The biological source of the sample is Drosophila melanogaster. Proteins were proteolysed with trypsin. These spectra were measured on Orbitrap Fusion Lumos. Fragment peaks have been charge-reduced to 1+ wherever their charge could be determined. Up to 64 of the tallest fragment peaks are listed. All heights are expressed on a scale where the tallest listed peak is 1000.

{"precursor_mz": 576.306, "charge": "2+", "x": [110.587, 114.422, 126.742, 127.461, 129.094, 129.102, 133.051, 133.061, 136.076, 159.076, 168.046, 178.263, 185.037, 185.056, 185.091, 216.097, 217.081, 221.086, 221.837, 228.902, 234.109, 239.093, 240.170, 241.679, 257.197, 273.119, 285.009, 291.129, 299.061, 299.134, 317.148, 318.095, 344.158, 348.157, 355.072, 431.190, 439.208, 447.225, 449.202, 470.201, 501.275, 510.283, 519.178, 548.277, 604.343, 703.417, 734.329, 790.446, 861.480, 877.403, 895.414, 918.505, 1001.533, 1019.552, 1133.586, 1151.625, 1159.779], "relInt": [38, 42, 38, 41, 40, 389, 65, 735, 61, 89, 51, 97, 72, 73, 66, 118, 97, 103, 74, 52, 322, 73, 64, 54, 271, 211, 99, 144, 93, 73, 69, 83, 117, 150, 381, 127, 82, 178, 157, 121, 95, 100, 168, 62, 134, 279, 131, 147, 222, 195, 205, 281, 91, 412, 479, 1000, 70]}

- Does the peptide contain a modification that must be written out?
  No, nothing to report.

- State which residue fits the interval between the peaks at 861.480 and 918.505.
  Observed difference: 57.025. Matching residue: glycine (G). Residue mass: 57.021.

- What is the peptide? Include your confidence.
  * KKPSYVSAGTN (prob. 0.99)

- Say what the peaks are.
  133.061 [y1], 136.076 [Y immonium], 159.076 [internal-SA], 185.091 [internal-PS], 216.097 [y2-18], 217.081 [y2-17], 234.109 [y2], 240.170 [b2-17], 257.197 [b2], 273.119 [y3-18], 291.129 [y3], 317.148 [internal-SAGT], 344.158 [y4-18], 348.157 [internal-PSY], 431.190 [y5-18], 447.225 [internal-PSYV], 449.202 [y5], 501.275 [b10-18^2+], 510.283 [b10^2+], 548.277 [y6], 604.343 [b5], 703.417 [b6], 790.446 [b7], 861.480 [b8], 877.403 [y9-18], 895.414 [y9], 918.505 [b9], 1001.533 [b10-18], 1019.552 [b10]

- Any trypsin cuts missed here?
  1 missed, following K1.